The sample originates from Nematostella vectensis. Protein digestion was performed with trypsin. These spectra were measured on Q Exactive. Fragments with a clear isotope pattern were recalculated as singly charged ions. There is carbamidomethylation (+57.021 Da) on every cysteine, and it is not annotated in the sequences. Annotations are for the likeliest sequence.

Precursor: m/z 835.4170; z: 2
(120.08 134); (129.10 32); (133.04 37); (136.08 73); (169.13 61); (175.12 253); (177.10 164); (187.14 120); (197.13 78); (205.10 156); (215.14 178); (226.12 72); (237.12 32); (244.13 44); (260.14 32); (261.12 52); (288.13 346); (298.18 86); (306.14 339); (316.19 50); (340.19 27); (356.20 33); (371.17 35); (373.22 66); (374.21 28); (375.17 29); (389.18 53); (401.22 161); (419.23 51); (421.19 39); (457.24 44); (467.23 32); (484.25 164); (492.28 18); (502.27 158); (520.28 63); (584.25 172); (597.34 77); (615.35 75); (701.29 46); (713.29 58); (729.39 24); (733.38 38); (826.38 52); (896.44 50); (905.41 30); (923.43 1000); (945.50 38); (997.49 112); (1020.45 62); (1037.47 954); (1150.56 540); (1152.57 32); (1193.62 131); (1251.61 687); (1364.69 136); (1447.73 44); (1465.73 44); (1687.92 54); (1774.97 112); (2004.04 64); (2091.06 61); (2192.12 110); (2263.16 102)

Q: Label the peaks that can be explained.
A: 120.08 -> imm. F, 136.08 -> imm. Y, 175.12 -> y1, 177.10 -> a2, 187.14 -> internal TL-CO, 197.13 -> internal TL-H2O, 205.10 -> b2, 215.14 -> internal TL, 288.13 -> b3-H2O, 298.18 -> internal TLT-H2O, 306.14 -> b3, 316.19 -> internal TLT, 340.19 -> internal PLE, 401.22 -> b4-H2O, 419.23 -> b4, 421.19 -> y3, 492.28 -> a5, 502.27 -> b5-H2O, 520.28 -> b5, 584.25 -> y4, 615.35 -> b6-H2O, 713.29 -> y5, 729.39 -> b7-H2O, 905.41 -> y7-H2O, 923.43 -> y7, 1020.45 -> y8-NH3, 1037.47 -> y8, 1150.56 -> y9, 1251.61 -> y10, 1364.69 -> y11, 1447.73 -> y12-H2O, 1465.73 -> y12

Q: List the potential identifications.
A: GFTLTINPLEYMDR (99%)

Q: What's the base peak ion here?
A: Identity of m/z 923.43: y7 - the last 7 residues (PLEYMDR), charge 1+.

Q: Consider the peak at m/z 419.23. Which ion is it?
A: The peak at m/z 419.23 is the ion b4, which here means the first 4 residues (GFTL), charge 1+.

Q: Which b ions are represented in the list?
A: b2, b3, b4 and b5.

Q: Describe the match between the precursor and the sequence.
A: Since the calculated m/z is 835.4163, the error works out to +0.8 ppm.